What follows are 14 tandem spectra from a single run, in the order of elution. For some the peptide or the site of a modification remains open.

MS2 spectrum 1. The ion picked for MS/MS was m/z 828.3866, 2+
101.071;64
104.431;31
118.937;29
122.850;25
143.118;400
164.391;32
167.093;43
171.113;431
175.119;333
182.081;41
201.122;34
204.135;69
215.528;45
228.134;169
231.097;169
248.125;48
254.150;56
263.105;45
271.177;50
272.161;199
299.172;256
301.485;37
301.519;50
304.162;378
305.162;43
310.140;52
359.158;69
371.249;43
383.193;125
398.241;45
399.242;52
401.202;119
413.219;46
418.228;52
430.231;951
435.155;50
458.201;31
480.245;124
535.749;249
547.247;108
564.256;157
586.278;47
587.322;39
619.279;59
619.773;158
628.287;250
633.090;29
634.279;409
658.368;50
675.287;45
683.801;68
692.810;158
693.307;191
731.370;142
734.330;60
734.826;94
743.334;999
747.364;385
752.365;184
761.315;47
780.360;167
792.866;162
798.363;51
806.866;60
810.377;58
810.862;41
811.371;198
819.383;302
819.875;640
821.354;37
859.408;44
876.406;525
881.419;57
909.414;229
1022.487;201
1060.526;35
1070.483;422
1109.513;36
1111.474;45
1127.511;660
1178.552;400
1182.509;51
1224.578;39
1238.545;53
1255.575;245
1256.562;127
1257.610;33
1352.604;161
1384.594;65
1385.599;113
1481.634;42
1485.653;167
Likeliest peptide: AVTEQGH(+57.02)ELSNEER
Assignment confidence: very likely, 90%
Assignments:
immonium Q: 101.07
a2: 143.12
b2: 171.11
y1: 175.12
int. VT: 201.12
int. TE: 231.10
b3-H2O: 254.15
b3: 272.16
y2: 304.16
int. TEQ: 359.16
b4-H2O: 383.19
b4: 401.20
y8²⁺: 535.75
y4: 547.25
y9²⁺: 564.26
b6: 586.28
y10-H2O²⁺: 619.28
y10-NH3²⁺: 619.77
y10²⁺: 628.29
y5: 634.28
y11-H2O²⁺: 683.80
y11²⁺: 692.81
y11²⁺+i: 693.31
y12-H2O²⁺: 734.33
y12-NH3²⁺: 734.83
y12²⁺: 743.33
y6: 747.36
a7: 752.37
b7: 780.36
y13²⁺: 792.87
parent-H2O²⁺: 819.38
parent-NH3²⁺: 819.88
y7: 876.41
b8: 909.41
b9: 1022.49
y8: 1070.48
b10: 1109.51
y9: 1127.51
y10-NH3: 1238.55
y10: 1255.58
b12: 1352.60
y11: 1384.59
b13: 1481.63
y12: 1485.65

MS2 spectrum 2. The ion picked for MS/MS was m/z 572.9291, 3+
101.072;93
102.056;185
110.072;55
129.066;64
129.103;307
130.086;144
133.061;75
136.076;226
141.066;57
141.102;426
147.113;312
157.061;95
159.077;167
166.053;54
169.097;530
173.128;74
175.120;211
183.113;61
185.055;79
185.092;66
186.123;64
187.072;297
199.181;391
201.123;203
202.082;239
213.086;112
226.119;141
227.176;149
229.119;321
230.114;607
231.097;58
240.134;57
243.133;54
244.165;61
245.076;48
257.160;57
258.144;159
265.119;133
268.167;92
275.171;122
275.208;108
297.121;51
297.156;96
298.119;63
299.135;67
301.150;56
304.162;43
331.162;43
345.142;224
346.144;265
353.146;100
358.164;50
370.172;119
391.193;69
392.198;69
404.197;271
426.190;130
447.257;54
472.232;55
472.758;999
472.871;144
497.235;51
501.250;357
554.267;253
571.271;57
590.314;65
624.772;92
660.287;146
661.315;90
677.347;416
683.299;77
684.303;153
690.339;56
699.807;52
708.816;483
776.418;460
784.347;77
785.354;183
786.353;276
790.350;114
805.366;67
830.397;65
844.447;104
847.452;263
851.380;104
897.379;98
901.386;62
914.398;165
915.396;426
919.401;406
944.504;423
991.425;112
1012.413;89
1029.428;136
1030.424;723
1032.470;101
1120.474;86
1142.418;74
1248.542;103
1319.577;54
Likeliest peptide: GEIPAGAEADDNEGDKK with an M+1 precursor
Assignment confidence: very likely, 90%
Assignments:
immonium E: 102.06
y1-H2O: 129.10
y1-NH3: 130.09
y1: 147.11
a2: 159.08
b2: 187.07
y2: 275.21
y4: 447.26
y12²⁺: 624.77
y13²⁺: 660.29
y6: 690.34
y14-H2O²⁺: 699.81
y14²⁺: 708.82
y7: 805.37
y9: 991.43
y10: 1120.47
y12: 1248.54
y13: 1319.58

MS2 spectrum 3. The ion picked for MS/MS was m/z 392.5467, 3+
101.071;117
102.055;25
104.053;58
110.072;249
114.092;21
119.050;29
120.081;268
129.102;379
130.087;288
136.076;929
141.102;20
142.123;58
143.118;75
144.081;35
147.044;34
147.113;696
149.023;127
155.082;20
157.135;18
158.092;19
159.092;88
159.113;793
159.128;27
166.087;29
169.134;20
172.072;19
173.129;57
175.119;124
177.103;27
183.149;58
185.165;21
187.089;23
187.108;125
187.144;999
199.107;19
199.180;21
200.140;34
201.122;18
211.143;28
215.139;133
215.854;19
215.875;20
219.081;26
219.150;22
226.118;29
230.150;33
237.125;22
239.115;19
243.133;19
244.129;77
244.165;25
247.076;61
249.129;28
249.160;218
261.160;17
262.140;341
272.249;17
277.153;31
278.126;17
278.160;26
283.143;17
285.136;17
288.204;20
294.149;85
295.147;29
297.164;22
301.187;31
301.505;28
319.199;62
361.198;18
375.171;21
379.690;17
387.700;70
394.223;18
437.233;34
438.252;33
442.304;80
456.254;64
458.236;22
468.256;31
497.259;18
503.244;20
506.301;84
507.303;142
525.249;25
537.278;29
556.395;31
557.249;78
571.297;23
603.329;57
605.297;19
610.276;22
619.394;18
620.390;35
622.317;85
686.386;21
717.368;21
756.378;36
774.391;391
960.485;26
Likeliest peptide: TLSVGNFHTAK with an M+1 precursor
Assignment confidence: near certain, 99%
Assignments:
immonium H: 110.07
immonium F: 120.08
y1-H2O: 129.10
y1-NH3: 130.09
y1: 147.11
a2: 187.14
y2-H2O: 200.14
y2-NH3: 201.12
b2: 215.14
int. SVG-H2O: 226.12
int. SVG: 244.13
y3-H2O: 301.19
y3: 319.20
y7²⁺: 387.70
y8²⁺: 437.23
y4-H2O: 438.25
y4: 456.25
y5: 603.33
y6: 717.37
y7-H2O: 756.38
y7: 774.39
y9: 960.49

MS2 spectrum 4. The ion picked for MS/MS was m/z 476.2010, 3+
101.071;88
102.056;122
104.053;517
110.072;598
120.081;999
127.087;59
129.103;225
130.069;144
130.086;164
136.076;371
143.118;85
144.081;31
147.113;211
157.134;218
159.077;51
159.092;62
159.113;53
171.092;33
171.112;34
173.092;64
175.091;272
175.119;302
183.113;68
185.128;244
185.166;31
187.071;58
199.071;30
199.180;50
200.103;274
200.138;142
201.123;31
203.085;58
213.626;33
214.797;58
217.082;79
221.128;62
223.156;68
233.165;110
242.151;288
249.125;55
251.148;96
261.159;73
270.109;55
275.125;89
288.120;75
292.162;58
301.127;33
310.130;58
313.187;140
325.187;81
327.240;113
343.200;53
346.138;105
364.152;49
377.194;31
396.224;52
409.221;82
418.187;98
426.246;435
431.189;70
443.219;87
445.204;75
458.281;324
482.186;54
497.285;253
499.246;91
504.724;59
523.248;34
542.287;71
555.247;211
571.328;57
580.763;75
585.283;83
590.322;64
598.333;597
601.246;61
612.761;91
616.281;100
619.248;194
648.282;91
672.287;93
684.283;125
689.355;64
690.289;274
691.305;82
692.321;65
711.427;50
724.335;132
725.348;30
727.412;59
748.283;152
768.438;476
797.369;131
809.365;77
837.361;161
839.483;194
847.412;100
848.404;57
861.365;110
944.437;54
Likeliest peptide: MADTFLEHM(+15.99)C(+57.02)R
Assignment confidence: near certain, 98%
Assignments:
immonium E: 102.06
immonium M: 104.05
immonium H: 110.07
immonium F: 120.08
a2: 175.09
y1: 175.12
b2: 203.09
int. ADT-H2O: 270.11
int. ADT: 288.12
y4²⁺: 310.13
int. DTF-H2O: 346.14
int. DTF: 364.15
y3-CH4SO: 418.19
y6²⁺: 431.19
y3: 482.19
y7²⁺: 504.72
y8-CH4SO²⁺: 523.25
y8²⁺: 555.25
y9-CH4SO²⁺: 580.76
y9²⁺: 612.76
y10-CH4SO²⁺: 616.28
y4: 619.25
y10²⁺: 648.28
y5: 748.28
y6-CH4SO: 797.37
y6: 861.37
y7-CH4SO: 944.44

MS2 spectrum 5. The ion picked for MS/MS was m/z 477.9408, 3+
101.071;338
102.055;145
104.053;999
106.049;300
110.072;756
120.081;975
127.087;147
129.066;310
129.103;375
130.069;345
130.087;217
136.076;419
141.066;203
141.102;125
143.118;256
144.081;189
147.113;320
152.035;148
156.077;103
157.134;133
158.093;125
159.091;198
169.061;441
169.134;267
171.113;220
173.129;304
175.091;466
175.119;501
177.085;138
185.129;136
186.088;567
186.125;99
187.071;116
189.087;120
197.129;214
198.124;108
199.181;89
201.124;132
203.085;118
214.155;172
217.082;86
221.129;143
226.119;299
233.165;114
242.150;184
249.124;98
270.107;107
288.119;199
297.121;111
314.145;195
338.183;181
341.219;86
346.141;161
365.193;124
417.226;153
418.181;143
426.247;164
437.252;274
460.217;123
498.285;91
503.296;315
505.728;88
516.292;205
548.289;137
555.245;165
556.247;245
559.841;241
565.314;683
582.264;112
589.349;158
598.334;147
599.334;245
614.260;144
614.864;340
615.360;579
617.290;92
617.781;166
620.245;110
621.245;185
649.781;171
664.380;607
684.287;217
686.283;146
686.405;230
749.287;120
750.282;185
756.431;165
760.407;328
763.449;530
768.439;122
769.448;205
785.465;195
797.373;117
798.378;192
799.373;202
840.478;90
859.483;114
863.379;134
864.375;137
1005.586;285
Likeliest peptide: GQQIGK(+57.02)VVQVYR
Assignment confidence: likely, 75%
Assignments:
immonium Q: 101.07
immonium Y: 136.08
a2: 158.09
b2-NH3: 169.06
y1: 175.12
b2: 186.09
b3-NH3: 297.12
b3: 314.15
y2: 338.18
y3: 437.25
b9²⁺: 498.29
y8²⁺: 503.30
y4-NH3: 548.29
y9²⁺: 559.84
y4: 565.31
y10-NH3²⁺: 615.36
y5: 664.38
y6: 763.45
b7: 768.44
y8: 1005.59

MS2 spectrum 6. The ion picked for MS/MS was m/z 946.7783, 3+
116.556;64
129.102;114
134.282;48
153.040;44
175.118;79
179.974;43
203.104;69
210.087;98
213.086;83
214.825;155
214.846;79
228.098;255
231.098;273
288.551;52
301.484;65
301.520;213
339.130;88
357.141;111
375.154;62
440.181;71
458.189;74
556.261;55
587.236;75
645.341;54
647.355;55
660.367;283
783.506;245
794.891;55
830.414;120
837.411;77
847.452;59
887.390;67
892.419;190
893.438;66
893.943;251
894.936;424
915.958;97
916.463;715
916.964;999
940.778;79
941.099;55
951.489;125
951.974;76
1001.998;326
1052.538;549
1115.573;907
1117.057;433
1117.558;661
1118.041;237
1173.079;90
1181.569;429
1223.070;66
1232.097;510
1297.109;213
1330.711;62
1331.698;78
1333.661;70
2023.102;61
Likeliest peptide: GSTETEETTIEAEESKPTAADGVESIR with an M+1 precursor
Assignment confidence: near certain, 99%
Assignments:
y1: 175.12
int. TT: 203.10
int. TE-H2O: 213.09
b3-H2O: 228.10
int. TE: 231.10
b4-H2O: 357.14
b4: 375.15
b5-H2O: 458.19
b6-H2O: 587.24
y6: 660.37
y15²⁺: 794.89
y16²⁺: 830.41
y17²⁺: 894.94
parent-NH3³⁺: 940.78
y18²⁺: 951.49
y19²⁺: 1002.00
y20²⁺: 1052.54
y11: 1115.57
y21²⁺: 1117.06
y21²⁺+i: 1117.56
y22²⁺: 1181.57
y23-H2O²⁺: 1223.07
y23²⁺: 1232.10
y13: 1330.71

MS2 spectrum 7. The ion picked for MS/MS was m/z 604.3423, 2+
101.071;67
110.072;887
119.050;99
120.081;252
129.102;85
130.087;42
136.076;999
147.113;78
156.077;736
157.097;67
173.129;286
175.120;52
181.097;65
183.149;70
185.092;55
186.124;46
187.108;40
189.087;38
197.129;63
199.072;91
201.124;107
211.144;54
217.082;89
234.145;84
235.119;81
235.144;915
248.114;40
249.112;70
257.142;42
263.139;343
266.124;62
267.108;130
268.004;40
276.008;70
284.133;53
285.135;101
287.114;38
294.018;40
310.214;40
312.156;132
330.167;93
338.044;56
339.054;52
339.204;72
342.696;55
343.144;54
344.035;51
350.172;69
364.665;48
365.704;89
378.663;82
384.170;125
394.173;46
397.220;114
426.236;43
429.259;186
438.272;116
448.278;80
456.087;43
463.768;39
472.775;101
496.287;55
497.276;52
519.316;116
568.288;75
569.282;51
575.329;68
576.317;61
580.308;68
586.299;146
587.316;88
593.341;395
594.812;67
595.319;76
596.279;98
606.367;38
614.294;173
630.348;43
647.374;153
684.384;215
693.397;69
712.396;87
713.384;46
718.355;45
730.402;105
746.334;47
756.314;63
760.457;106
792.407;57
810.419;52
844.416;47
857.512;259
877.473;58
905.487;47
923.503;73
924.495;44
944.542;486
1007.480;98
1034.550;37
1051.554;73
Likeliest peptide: YVSPLQATISK with an M+1 precursor
Assignment confidence: near certain, 99%
Assignments:
immonium Q: 101.07
y1-H2O: 129.10
y1-NH3: 130.09
immonium Y: 136.08
y1: 147.11
y2: 234.15
a2: 235.14
b2: 263.14
int. PLQ: 339.20
b3: 350.17
int. SPLQ: 426.24
y8²⁺: 429.26
y4: 448.28
y9-H2O²⁺: 463.77
y9²⁺: 472.78
y5: 519.32
y6-NH3: 630.35
y6: 647.37
y7: 760.46
y8: 857.51
y9: 944.54

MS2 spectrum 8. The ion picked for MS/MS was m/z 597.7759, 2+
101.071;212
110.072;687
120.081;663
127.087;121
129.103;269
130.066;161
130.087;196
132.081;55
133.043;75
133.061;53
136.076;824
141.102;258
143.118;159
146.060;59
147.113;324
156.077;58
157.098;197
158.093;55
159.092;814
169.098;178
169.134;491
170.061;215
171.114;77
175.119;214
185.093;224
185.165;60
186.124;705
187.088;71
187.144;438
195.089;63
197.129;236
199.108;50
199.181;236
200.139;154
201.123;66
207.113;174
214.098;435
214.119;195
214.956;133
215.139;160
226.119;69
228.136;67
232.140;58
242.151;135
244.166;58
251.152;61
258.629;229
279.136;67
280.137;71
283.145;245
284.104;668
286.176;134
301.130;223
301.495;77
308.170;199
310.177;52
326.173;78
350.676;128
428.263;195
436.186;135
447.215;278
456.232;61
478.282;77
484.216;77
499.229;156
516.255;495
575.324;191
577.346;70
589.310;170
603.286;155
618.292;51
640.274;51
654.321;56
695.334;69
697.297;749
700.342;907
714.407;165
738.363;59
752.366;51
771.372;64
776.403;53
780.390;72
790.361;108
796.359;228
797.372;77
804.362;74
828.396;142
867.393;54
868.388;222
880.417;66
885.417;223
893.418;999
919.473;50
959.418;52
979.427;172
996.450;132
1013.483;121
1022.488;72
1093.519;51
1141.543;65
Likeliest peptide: WNPVGGFC(+57.02)EK with an M+1 precursor
Assignment confidence: near certain, 99%
Assignments:
immonium F: 120.08
y1-H2O: 129.10
y1-NH3: 130.09
immonium C(cam): 133.04
y1: 147.11
immonium W: 159.09
int. VGG: 214.12
b2-NH3: 284.10
b2: 301.13
y3: 436.19
y8²⁺: 447.22
y5: 640.27
y6: 697.30
y7: 796.36
y8: 893.42

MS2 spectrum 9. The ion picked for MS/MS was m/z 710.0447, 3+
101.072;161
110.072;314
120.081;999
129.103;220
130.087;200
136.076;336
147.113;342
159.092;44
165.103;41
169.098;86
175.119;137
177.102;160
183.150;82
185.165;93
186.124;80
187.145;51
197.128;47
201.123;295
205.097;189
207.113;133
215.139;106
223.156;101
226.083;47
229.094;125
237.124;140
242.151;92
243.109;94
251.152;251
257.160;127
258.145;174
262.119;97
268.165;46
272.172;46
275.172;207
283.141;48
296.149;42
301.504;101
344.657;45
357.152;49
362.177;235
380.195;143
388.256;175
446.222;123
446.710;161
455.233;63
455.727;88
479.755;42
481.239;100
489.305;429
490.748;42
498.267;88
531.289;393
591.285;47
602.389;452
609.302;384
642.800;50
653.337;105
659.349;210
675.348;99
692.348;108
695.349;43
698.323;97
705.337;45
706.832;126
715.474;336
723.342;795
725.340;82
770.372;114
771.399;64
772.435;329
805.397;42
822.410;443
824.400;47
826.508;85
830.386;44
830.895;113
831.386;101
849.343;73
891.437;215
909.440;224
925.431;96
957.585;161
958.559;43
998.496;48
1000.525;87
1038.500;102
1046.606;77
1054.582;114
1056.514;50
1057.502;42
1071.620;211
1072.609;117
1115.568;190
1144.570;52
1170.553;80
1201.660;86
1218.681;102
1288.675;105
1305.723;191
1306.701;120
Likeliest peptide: HLETQNVSFNNQILTLQK with an M+1 precursor
Assignment confidence: near certain, 99%
Assignments:
immonium Q: 101.07
immonium H: 110.07
immonium F: 120.08
y1-H2O: 129.10
y1-NH3: 130.09
y1: 147.11
int. LT-CO: 187.15
int. LT-H2O: 197.13
int. LT: 215.14
a2: 223.16
int. NN: 229.09
int. QI: 242.15
int. QN: 243.11
b2: 251.15
y2-H2O: 257.16
y2-NH3: 258.15
int. FN: 262.12
y2: 275.17
b5-H2O²⁺: 296.15
int. NNQ: 357.15
b6²⁺: 362.18
b3: 380.20
y3: 388.26
b8-H2O²⁺: 446.22
b8-NH3²⁺: 446.71
b4: 481.24
y4: 489.31
b5-H2O: 591.29
y5: 602.39
b5: 609.30
b11²⁺: 642.80
a6: 695.35
b12-NH3²⁺: 698.32
b6-H2O: 705.34
b12²⁺: 706.83
y6: 715.47
b6: 723.34
b7: 822.41
y7-NH3: 826.51
b8-H2O: 891.44
b8: 909.44
y8: 957.59
b9-H2O: 1038.50
y9-NH3: 1054.58
b9: 1056.51
y9: 1071.62
b10: 1170.55
y10-NH3: 1201.66
y10: 1218.68
y11: 1305.72

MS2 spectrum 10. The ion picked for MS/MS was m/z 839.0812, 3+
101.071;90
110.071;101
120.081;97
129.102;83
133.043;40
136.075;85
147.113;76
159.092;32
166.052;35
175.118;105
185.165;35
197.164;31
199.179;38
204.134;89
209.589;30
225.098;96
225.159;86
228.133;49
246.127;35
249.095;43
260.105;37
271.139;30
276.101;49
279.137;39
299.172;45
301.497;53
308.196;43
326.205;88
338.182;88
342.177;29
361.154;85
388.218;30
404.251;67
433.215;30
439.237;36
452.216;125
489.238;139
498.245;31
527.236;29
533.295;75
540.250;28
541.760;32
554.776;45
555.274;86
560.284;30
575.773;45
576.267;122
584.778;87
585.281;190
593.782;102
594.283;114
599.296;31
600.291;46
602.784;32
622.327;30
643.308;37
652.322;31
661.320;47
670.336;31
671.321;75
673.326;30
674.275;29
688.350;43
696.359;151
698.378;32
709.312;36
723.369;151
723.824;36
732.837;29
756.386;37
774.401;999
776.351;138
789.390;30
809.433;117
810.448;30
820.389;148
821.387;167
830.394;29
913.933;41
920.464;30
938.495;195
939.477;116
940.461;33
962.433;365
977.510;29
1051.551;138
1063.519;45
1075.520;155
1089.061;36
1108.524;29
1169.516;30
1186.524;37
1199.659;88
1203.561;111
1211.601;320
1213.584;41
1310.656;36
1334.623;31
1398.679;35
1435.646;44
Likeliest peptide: QHTLHAPGSTSSVC(+57.02)LELYESLGK with an M+1 precursor
Assignment confidence: near certain, 99%
Assignments:
a1: 101.07
immonium H: 110.07
y1-H2O: 129.10
immonium C(cam): 133.04
immonium Y: 136.08
y1: 147.11
y2: 204.13
b2-NH3: 249.10
y4: 404.25
y5: 533.30
b12-H2O²⁺: 593.78
b12-NH3²⁺: 594.28
b5-H2O: 599.30
b5-NH3: 600.29
b12²⁺: 602.78
b13-H2O²⁺: 643.31
b13²⁺: 652.32
b6-H2O: 670.34
b6-NH3: 671.32
b6: 688.35
y6: 696.36
b14-NH3²⁺: 723.82
y7: 809.43
y17²⁺: 913.93
y8-H2O: 920.46
y8: 938.50
y18-H2O²⁺: 940.46
y9: 1051.55
y10: 1211.60
y11: 1310.66

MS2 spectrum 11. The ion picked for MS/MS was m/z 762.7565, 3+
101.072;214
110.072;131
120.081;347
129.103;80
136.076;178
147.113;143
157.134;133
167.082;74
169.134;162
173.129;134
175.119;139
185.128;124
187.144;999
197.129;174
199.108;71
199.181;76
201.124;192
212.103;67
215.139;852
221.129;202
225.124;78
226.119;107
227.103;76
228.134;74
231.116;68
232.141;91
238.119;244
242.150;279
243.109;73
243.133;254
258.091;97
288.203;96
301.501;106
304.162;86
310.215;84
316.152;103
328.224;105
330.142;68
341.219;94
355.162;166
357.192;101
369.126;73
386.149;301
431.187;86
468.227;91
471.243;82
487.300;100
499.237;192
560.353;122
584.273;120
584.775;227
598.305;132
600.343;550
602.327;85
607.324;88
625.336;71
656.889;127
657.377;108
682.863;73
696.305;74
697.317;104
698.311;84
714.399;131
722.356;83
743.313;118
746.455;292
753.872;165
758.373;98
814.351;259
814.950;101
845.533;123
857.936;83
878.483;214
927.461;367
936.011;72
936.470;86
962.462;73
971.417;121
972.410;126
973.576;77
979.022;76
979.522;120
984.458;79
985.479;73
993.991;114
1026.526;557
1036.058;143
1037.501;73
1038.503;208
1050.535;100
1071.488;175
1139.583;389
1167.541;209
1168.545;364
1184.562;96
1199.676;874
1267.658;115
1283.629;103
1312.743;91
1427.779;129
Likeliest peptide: TILSNQTVDIPEQVSVSLKGR with an M+2 precursor
Assignment confidence: likely, 70%
Competing matches: TILSN(+0.98)QTVDIPEQVSVSLKGR with an M+1 precursor (long shot, 25%)
Either deamidation, or the instrument picked a heavier isotope.
Assignments (best match):
immonium Q: 101.07
y1: 175.12
a2: 187.14
b2-H2O: 197.13
b2: 215.14
y2: 232.14
b3-H2O: 310.22
int. TVD: 316.15
b3: 328.22
int. SNQ: 330.14
int. PEQ: 355.16
int. SNQT: 431.19
y9²⁺: 487.30
y5: 560.35
y11²⁺: 600.34
y12²⁺: 656.89
y13²⁺: 714.40
y7: 746.46
y8: 845.53
y16²⁺: 878.48
y9: 973.58
y18²⁺: 979.02
y18²⁺+i: 979.52
y11: 1199.68
y13: 1427.78

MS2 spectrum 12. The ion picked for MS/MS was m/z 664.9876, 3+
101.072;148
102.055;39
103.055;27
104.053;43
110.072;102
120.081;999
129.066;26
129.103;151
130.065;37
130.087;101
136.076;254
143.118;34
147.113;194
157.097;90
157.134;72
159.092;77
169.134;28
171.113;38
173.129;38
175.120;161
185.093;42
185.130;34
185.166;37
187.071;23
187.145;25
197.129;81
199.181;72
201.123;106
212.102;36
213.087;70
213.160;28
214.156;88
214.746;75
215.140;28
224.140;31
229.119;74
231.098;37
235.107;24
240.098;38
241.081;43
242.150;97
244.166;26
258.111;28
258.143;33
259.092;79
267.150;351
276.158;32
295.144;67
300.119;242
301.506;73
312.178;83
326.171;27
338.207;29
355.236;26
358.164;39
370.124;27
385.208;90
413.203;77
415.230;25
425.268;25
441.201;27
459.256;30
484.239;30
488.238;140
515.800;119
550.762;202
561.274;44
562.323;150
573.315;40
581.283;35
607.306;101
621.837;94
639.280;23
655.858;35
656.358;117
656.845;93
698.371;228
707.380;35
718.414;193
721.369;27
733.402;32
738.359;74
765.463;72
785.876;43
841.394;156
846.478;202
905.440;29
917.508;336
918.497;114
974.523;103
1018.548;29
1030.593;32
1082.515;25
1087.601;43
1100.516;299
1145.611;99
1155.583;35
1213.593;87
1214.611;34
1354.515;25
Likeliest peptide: FFQEEVLPFH(+57.02)AEWEK
Assignment confidence: toss-up, 55%
Competing matches: FFQEEVLPFHAE(+57.02)WEK (long shot, 15%)
The site of the modification is ambiguous.
Assignments (best match):
immonium Q: 101.07
immonium E: 102.06
immonium H: 110.07
immonium F: 120.08
y1-H2O: 129.10
y1-NH3: 130.09
y1: 147.11
immonium W: 159.09
y2-H2O: 258.14
a2: 267.15
y2: 276.16
b2: 295.14
int. EEV: 358.16
y8²⁺: 550.76
y9²⁺: 607.31
y10²⁺: 656.85
y11²⁺: 721.37
y12²⁺: 785.88
y13-NH3²⁺: 841.39
y8-H2O: 1082.52
y8: 1100.52
y9: 1213.59

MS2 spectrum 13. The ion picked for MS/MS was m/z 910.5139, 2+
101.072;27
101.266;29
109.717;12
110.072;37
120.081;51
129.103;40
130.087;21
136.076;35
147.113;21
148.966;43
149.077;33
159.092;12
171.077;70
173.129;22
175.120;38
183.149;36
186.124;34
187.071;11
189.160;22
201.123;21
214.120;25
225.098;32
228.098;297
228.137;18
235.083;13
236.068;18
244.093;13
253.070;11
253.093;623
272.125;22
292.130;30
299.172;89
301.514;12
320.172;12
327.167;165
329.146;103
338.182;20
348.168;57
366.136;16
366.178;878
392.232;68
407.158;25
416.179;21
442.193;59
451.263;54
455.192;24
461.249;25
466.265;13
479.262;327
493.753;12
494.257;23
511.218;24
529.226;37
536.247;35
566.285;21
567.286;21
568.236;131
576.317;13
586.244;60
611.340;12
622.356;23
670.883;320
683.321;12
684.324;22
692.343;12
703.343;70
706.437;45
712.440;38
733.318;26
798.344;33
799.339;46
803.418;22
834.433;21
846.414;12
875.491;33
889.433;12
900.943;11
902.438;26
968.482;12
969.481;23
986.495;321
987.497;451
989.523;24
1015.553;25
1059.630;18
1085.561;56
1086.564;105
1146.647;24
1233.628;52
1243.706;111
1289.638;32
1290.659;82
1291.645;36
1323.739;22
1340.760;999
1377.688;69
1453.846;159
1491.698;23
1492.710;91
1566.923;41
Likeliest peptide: DHILPPSAIYPVVLER with an M+1 precursor
Assignment confidence: near certain, 99%
Assignments:
immonium H: 110.07
immonium Y: 136.08
y1: 175.12
a2: 225.10
b2-H2O: 235.08
b2: 253.09
a3: 338.18
b3-H2O: 348.17
b3: 366.18
a4: 451.26
b4-H2O: 461.25
int. PPSAI: 466.27
b4: 479.26
b5: 576.32
y11²⁺: 622.36
y12²⁺: 670.88
y6: 712.44
y7: 875.49
y9: 1059.63
y10: 1146.65
y11: 1243.71
y12-NH3: 1323.74
y12: 1340.76
y13: 1453.85
y14: 1566.92

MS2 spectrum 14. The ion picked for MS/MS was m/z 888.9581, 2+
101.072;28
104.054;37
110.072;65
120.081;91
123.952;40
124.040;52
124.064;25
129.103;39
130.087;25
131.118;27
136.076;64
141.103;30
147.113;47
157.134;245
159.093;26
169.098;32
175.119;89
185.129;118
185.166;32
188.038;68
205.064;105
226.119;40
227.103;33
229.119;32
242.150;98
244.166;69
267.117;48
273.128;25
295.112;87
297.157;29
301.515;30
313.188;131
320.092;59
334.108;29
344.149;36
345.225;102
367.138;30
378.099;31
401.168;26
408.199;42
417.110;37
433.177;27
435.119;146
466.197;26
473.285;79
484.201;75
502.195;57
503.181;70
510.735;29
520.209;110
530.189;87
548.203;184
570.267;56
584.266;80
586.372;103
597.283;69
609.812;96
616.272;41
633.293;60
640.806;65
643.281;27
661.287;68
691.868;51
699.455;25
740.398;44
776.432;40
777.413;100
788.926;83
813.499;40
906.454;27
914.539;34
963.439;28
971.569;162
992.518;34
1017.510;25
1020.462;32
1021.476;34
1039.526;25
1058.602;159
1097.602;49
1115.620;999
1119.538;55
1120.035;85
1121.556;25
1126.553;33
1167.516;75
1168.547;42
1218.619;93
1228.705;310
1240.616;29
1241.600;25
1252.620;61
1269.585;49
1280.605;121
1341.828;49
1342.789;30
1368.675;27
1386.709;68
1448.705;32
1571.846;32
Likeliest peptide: GM(+15.99)DDLIGSGTNILQGLR with an M+1 precursor
Assignment confidence: very likely, 90%
Assignments:
immonium Q: 101.07
immonium M: 104.05
y1: 175.12
b2: 205.06
int. DL: 229.12
int. LQ: 242.15
b3: 320.09
int. DDL: 344.15
y3: 345.23
int. M(+15.99)DD: 378.10
b4-H2O: 417.11
b4: 435.12
y4: 473.29
a5: 520.21
b5-H2O: 530.19
b5: 548.20
y5: 586.37
a6: 633.29
b6-H2O: 643.28
b6: 661.29
y6: 699.46
y15-H2O²⁺: 777.41
y7: 813.50
y8: 914.54
y9: 971.57
y10: 1058.60
y11-H2O: 1097.60
y11: 1115.62
y12: 1228.71
y15: 1571.85

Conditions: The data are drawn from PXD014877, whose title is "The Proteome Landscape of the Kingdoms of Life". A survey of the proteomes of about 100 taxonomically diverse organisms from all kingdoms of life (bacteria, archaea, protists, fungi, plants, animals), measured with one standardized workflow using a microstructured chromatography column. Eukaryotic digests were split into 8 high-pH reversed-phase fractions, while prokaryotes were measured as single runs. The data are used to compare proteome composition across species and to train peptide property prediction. Sample conditions: organism: Gallus gallus; fraction: high-pH fraction 7. The proteins were cleaved with trypsin. Run on Q Exactive, fragmented with HCD.